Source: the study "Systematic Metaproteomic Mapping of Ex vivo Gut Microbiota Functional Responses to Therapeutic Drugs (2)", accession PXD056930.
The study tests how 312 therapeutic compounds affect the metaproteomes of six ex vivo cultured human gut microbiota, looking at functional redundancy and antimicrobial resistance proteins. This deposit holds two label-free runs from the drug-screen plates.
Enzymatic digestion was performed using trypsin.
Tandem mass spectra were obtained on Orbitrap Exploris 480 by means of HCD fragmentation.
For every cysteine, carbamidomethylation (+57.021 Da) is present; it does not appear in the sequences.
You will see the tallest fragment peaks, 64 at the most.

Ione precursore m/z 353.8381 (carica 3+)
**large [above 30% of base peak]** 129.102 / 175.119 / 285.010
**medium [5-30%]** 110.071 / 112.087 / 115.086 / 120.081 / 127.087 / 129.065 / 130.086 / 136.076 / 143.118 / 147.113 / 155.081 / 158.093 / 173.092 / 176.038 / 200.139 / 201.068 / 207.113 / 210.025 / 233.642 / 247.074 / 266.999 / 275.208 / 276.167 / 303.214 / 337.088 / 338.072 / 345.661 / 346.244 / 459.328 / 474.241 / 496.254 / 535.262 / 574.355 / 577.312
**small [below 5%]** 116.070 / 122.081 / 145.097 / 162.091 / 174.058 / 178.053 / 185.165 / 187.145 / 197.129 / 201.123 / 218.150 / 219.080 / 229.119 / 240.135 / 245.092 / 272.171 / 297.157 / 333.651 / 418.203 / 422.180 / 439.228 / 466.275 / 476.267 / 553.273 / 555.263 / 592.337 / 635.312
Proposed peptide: SFAAQHNER (0.90)
Molecular formula: C44H66N16O15 | Error: +2.9 ppm | Intensity explained: 18% | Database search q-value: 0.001 | Observed mass: 1058.492 Da | Stretches of unproven order: S1-Q5, N7-E8
Identified fragments:
ion	m/z
y1	175.119
a2	207.113
Imm-F	120.081
Imm-H	110.071
Imm-R-NH3	112.087
y1-NH3	158.093
y4	555.263
y5-NH3++	333.651
y3	418.203